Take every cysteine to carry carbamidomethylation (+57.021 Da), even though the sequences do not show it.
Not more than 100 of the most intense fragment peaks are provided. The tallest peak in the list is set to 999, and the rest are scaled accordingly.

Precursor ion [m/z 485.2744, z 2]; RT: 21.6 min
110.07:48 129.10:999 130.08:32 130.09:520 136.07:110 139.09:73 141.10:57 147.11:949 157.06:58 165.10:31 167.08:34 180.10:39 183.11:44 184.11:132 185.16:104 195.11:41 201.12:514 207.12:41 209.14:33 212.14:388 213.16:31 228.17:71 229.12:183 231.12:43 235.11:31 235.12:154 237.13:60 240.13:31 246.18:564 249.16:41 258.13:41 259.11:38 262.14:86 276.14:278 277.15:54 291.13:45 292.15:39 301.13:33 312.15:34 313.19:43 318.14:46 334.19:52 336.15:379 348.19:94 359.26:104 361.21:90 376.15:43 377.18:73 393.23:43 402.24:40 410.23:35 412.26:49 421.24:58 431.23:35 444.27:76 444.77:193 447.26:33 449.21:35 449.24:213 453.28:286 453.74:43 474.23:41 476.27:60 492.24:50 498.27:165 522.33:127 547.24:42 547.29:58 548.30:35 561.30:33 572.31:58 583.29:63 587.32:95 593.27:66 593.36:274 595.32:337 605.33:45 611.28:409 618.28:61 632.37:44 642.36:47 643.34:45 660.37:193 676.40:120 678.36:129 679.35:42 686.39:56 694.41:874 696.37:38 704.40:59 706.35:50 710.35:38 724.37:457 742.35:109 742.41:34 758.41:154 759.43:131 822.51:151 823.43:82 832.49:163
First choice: M(+15.99)KTAYIVK, probability 99%
Modified residues: oxidation on M1 | Formula: C44H76N10O12S | Error: -2.3 ppm | Explained intensity: 65% | Cleavages seen: 7 of 7 | Taxon: Flavobacterium johnsoniae | Order not fixed by the main ion series: none
Explained peaks: 147.11 y(1), 246.18 y(2), 359.26 y(3), 522.33 y(4), 593.36 y(5), 694.41 y(6), 822.51 y(7), 276.14 b(2), 377.18 b(3), 611.28 b(5), 724.37 b(6), 823.43 b(7), 129.10 y(1)-H2O, 130.09 y(1)-NH3, 228.17 y(2)-H2O, 676.40 y(6)-H2O, 212.14 b(2)-CH4SO, 258.13 b(2)-H2O, 259.11 b(2)-NH3, 313.19 b(3)-CH4SO, 547.29 b(5)-CH4SO, 593.27 b(5)-H2O, 660.37 b(6)-CH4SO, 706.35 b(6)-H2O, 759.43 b(7)-CH4SO, 583.29 a(5), 453.28 precursor-CH4SO++, 476.27 precursor-H2O++, 185.16 internal IV-CO, 213.16 internal IV, 235.11 internal AY, 249.16 internal YI-CO, 277.15 internal YI, 318.14 internal TAY-H2O, 336.15 internal TAY, 348.19 internal AYI, 447.26 internal AYIV, 449.24 internal TAYI, 136.07 immonium Y
Likely also present: DIM(+15.99)PHVDK (2+), giving 229.12 b(2), 262.14 y(2), 361.21 y(3), 376.15 b(3), 498.27 y(4), 595.32 y(5), 742.35 y(6)

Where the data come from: The sample material stems from Flavobacterium johnsoniae UW101. Sample details: strain: UW101; extract: SDS-PAGE gel bands, trypsin digest. Proteins were digested with trypsin. The instrument was Orbitrap Fusion Lumos.